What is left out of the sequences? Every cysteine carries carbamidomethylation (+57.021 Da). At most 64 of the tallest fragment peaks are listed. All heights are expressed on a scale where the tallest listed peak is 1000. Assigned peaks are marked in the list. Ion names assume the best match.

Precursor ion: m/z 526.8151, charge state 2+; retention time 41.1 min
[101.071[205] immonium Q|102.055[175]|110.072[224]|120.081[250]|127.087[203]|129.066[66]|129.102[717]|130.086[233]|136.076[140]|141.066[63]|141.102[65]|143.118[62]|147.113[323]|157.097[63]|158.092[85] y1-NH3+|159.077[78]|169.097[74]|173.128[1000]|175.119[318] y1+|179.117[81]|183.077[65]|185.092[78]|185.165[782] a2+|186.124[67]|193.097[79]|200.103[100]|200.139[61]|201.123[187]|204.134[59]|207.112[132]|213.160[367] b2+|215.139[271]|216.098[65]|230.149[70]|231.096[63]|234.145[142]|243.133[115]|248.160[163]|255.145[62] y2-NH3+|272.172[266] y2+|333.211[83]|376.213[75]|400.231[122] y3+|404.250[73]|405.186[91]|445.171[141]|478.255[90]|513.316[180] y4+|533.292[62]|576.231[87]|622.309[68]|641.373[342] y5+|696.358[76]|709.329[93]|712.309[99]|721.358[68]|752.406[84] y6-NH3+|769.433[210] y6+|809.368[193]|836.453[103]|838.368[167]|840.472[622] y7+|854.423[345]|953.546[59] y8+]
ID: VLAQQLQPR (prob. 0.99)
Modifications: none | Elemental formula: C46H81N15O13 | Monoisotopic mass: 1051.6138 Da | Mass error: +1.7 ppm | Intensity explained: 33% | Cleavages seen: 8 of 8 | Protein match: Carbonyl reductase (D9Q98_000681, A0A9D4TYI6) | Measured neutral mass: 1051.616 Da | Residues the ladder does not order: none
Likely co-fragmented peptide: SLGTYEASVK (2+), giving y1+ 147.113, b2+ 201.123, y3+ 333.211, y4+ 404.250, y5+ 533.292, y6+ 696.358, b8+ 809.368, y8+ 854.423

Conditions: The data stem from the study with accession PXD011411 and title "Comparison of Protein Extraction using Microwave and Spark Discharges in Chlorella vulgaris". Taxonomy: Chlorella vulgaris. Pellets bead-homogenised in TRIS/NaCl/TCEP buffer with CHAPS rinse; acetone precipitation, TCEP reduction, iodoacetamide alkylation, trypsin digestion, C18 stage-tip desalting; nano-LC reversed-phase C18 245 min gradient on Q Exactive, DDA Top10 HCD, label-free. Sample conditions: material: whole cells; treatment: spark discharge; extract: pellet; time: directly processed. Proteins were subjected to digestion with trypsin. Instrument used: Q Exactive. Fragmentation used: HCD.